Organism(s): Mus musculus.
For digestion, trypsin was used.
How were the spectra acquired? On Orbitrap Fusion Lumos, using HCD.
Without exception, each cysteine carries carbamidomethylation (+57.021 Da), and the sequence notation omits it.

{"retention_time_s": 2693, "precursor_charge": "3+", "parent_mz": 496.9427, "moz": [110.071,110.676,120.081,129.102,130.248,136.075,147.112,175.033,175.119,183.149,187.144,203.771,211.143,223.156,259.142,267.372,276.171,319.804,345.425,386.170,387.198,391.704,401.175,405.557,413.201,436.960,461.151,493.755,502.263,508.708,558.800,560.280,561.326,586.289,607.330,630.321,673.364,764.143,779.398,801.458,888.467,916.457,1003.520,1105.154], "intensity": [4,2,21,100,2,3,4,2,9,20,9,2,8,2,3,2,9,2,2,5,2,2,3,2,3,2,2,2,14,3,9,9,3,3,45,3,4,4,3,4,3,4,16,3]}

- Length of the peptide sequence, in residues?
  The peptide is 12 residues long.

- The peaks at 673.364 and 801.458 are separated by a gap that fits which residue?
  Difference 128.094, in line with lysine (K) (residue mass 128.095).

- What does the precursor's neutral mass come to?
  The expression (m/z − 1.00728) × 3 evaluates to 1487.806 Da.

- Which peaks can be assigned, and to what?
  imm F at 120.081, y(1)+ at 175.119, int. PL-CO at 183.149, int. PL at 211.143, b(2)-NH3+ at 259.142, b(2)+ at 276.171, int. QQE at 386.170, int. PLSD at 413.201, y(8)++ at 502.263, y(9)++ at 558.800, y(4)+ at 560.280, y(10)++ at 607.330, y(5)+ at 673.364, y(6)+ at 801.458, y(8)+ at 1003.520

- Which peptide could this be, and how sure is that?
  FKPLSDKIQQER
Match confidence: almost certain, 99%
Competing matches: n/a

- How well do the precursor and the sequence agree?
  Calculated m/z: 496.9438; error: -2.3 ppm.